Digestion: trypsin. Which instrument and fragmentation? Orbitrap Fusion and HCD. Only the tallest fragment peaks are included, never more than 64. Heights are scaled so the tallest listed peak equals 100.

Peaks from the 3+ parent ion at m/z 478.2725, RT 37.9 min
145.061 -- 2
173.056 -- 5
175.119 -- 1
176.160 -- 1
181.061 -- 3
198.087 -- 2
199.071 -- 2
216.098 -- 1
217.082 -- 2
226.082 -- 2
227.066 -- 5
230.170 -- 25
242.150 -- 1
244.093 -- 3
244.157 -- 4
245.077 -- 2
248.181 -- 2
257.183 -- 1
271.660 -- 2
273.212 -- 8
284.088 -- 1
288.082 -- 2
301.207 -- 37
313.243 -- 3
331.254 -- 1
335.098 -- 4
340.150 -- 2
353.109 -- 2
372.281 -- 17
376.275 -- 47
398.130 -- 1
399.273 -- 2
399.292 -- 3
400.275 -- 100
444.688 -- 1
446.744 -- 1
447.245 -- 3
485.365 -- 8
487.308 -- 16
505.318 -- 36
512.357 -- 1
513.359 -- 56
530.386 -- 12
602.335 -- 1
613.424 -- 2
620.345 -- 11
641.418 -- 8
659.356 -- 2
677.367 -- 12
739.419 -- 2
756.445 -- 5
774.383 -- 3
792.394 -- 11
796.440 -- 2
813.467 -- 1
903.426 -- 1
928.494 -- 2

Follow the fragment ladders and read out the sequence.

The neutral mass calculated from the precursor m/z 478.2725 and charge 3+ is 1431.796 Da.

For the y series, read from the C-terminus and start from water plus a proton (19.018):
y1 376.275: +357.257 = K(+229.16)
y2 505.318: +129.043 = E
y3 620.345: +115.027 = D
y4 677.367: +57.022 = G
y5 792.394: +115.027 = D
The last y ion falls 640.41 short of MH+, which corresponds to a gap, left open

b ladder (N-terminus first), start = proton (1.007):
b1 301.207: +300.200 = A with the terminal +229.16
b2 400.275: +99.068 = V
b3 513.359: +113.084 = L/I
b4 641.418: +128.059 = Q
b5 756.445: +115.027 = D
b6 813.467: +57.022 = G
b7 928.494: +115.027 = D
(MH+ - H2O) less the final b ion: 486.30 = a gap that fits E + K(+229.16) (order open)

Matched to (tmt)-AVLQDGDEK(tmt), 1431.798 Da calc. These steps cannot tell L from I.

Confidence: confident
Fragment annotation:
  145.061 int DG-CO
  173.056 int DG
  216.098 int QD-CO
  217.082 int DE-CO
  227.066 int DE-H2O
  230.170 tag ion
  242.150 int LQ
  244.093 int QD
  244.157 y2-H2O++
  245.077 int DE
  273.212 a1
  288.082 int DGD
  301.207 b1
  372.281 a2
  376.275 y1
  400.275 b2
  485.365 a3
  487.308 y2-H2O
  505.318 y2
  513.359 b3
  602.335 y3-H2O
  613.424 a4
  620.345 y3
  641.418 b4
  659.356 y4-H2O
  677.367 y4
  739.419 b5-NH3
  756.445 b5
  774.383 y5-H2O
  792.394 y5
  796.440 b6-NH3
  813.467 b6
  903.426 y6-NH3
  928.494 b7